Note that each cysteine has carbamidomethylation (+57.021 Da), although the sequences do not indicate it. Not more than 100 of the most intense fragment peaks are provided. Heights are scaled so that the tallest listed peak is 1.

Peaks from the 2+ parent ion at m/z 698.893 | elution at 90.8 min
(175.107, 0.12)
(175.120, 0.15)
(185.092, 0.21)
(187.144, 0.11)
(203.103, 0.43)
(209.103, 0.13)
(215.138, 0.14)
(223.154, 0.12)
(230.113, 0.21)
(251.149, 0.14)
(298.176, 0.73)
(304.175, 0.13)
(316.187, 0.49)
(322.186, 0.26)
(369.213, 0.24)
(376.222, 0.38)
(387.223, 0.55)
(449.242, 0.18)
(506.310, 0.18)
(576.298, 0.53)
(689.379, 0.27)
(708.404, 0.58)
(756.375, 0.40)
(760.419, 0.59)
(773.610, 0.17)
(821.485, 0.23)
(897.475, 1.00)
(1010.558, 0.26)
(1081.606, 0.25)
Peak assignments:
y3: 376.222
y5: 576.298
y6: 689.379
y7: 760.419
y8: 897.475
y8++: 449.242
y9: 1010.558
y10: 1081.606
b2: 203.103
b3: 316.187
b4: 387.223
b7: 708.404
b8: 821.485
b2-H2O: 185.092
b3-H2O: 298.176
b4-H2O: 369.213
a2: 175.107
int. TL-CO: 187.144
int. HA: 209.103
int. TL: 215.138
int. LH-CO: 223.154
int. TQ: 230.113
int. LH: 251.149
int. ALH: 322.186
Sequence: TTLALHAIAETQK
Match probability: 99%
Mods: none | Elemental formula: C61H105N17O20 | Explained intensity: 89% | Residues the ladder does not order: A9-E10, T11-K13

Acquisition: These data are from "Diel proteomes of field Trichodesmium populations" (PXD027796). Field populations of the nitrogen-fixing cyanobacterium Trichodesmium were sampled over a diel cycle in the subtropical Atlantic to follow day-night oscillations of the proteome. Colonies were collected in biological triplicate at several time points, and the study asks how photosynthesis and nitrogen fixation can occur together during the day. Sample details: organism: Trichodesmium; material: colonies of mixed morphology; setting: open ocean surface, subtropical Atlantic; extract: SDS protein extract, tryptic digest. Enzyme used for proteolysis: trypsin. The experiment used Q Exactive HF as its mass spectrometer.